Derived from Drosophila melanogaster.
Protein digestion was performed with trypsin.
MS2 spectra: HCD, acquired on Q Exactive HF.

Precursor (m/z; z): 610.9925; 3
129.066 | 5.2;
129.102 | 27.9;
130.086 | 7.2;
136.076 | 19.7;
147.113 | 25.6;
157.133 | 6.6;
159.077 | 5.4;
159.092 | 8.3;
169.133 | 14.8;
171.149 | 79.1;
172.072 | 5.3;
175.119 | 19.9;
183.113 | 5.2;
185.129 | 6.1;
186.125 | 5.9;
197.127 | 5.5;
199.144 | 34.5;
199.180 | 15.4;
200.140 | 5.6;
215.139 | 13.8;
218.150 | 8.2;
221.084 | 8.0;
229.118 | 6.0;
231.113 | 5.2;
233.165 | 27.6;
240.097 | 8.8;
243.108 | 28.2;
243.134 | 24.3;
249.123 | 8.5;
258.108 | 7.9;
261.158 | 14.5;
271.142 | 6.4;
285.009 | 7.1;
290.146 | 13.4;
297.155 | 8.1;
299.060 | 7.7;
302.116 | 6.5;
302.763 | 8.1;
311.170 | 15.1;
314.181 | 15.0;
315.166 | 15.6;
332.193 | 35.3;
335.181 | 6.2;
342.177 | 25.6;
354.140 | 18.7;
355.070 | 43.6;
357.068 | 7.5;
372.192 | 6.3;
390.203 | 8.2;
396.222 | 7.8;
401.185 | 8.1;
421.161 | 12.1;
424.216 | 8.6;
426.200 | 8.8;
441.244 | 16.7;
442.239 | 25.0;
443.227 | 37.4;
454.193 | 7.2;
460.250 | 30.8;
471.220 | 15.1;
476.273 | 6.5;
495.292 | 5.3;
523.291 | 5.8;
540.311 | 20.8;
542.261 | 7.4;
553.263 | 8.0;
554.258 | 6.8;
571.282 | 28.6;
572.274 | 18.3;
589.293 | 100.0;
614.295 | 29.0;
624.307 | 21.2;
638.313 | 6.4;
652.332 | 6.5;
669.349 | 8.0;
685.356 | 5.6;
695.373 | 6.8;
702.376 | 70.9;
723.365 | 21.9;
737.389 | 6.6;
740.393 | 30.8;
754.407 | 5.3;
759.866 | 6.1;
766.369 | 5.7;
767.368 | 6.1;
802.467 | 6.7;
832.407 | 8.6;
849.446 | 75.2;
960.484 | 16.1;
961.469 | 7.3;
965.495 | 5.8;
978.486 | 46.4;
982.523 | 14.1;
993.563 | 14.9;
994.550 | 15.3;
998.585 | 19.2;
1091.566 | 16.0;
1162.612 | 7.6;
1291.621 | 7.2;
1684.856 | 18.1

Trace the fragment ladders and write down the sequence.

The neutral mass of the precursor (m/z 610.9925, 3+) is 1829.956 Da.

y fragments, read from the C-terminus, starting with one water and one proton (19.018):
y1 147.113: +128.095 = K
y2 218.150: +71.037 = A
y3 332.193: +114.043 = N
y4 460.250: +128.057 = Q
y5 589.293: +129.043 = E
y6 702.376: +113.083 = L/I
y7 849.446: +147.070 = F
y8 978.486: +129.040 = E
y9 1091.566: +113.080 = L/I
y10 1162.612: +71.046 = A
Interval from the last y ion to the full peptide (MH+): 668.35 = a stretch that the mass alone does not identify

Start at 1.007 (a proton) and follow the b series from the N-terminus:
b2 199.144: +198.137 = maybe V + V
b? 441.244: +242.100 = a gap, perhaps N + Q
b? 540.311: +99.067 = V
b? 669.349: +129.038 = E
b? 740.393: +71.044 = A
b? 982.523: +242.130 = a gap, perhaps E + L/I, or K + N
b? 1684.856: +702.333 = a stretch that the mass alone does not identify
End of the b ladder to MH+ - H2O: 128.10 = K

Result: <gap 198.137><gap 242.100>VEALEFLEQNAK, incomplete where a mass is shown. Any L could be I.

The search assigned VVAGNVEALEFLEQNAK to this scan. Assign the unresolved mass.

Gap 198.137 -> VV (198.137)
Gap 242.100 -> AGN (242.102)
Whole peptide: calculated 1829.952 Da, measured 1829.956.

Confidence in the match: 99%
Fragment annotation:
m/z 129.07: int. AG
m/z 129.10: y_1-H2O
m/z 130.09: y_1-NH3
m/z 147.11: y_1
m/z 157.13: int. AL-CO
m/z 171.15: a_2
m/z 172.07: int. GN
m/z 185.13: int. AL
m/z 199.14: b_2
m/z 200.14: y_2-H2O
m/z 215.14: int. LE-CO
m/z 218.15: y_2
m/z 229.12: int. VE
m/z 233.17: int. FL-CO
m/z 240.10: int. EQ-H2O
m/z 243.11: int. QN
m/z 243.13: int. LE
m/z 258.11: int. EQ
m/z 261.16: int. FL
m/z 271.14: int. GNV
m/z 314.18: y_3-H2O
m/z 315.17: y_3-NH3
m/z 332.19: y_3
m/z 342.18: int. VAGN
m/z 372.19: int. LEF-H2O
m/z 390.20: int. LEF
m/z 424.22: b_5-NH3
m/z 441.24: b_5
m/z 442.24: y_4-H2O
m/z 443.23: y_4-NH3
m/z 460.25: y_4
m/z 523.29: b_6-NH3
m/z 540.31: b_6
m/z 571.28: y_5-H2O
m/z 572.27: y_5-NH3
m/z 589.29: y_5
m/z 652.33: b_7-NH3
m/z 669.35: b_7
m/z 685.36: y_6-NH3
m/z 702.38: y_6
m/z 723.37: b_8-NH3
m/z 740.39: b_8
m/z 832.41: y_7-NH3
m/z 849.45: y_7
m/z 960.48: y_8-H2O
m/z 961.47: y_8-NH3
m/z 965.50: b_10-NH3
m/z 978.49: y_8
m/z 982.52: b_10
m/z 1091.57: y_9
m/z 1162.61: y_10
m/z 1684.86: b_16